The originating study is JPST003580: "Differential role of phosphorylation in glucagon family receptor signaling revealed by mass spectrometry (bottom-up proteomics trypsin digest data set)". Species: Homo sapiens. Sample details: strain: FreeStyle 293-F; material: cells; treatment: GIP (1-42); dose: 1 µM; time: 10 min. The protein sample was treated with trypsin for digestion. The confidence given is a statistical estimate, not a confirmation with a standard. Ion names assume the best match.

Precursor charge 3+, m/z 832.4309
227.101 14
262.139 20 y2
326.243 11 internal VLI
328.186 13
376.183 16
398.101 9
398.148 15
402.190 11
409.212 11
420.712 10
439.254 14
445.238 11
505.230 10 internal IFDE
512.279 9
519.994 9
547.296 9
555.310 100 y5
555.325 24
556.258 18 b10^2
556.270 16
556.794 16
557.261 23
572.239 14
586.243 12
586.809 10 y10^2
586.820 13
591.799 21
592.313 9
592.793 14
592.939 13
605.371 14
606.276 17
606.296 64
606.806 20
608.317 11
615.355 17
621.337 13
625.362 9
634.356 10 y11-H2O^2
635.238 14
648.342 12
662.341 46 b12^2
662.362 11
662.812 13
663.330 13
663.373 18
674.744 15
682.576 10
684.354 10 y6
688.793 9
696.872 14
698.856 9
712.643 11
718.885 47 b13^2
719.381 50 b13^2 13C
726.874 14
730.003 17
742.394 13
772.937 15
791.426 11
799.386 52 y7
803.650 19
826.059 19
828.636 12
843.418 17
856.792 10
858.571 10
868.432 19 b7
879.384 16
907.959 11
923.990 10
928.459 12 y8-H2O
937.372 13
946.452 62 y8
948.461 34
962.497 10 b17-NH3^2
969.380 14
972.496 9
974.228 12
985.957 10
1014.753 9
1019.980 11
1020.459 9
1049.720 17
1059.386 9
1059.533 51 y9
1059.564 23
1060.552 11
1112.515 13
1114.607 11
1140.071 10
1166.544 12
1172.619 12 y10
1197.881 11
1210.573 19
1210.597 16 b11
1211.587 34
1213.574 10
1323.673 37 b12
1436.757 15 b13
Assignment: FH(+57.02)GILDQGEGVLIIFDEPPVDK, 20%; (+57.02)-FHGILDQGEGVLIIFDEPPVDK, 5%; another sequence or form, 75%
Precursor neutral mass: 2494.271 Da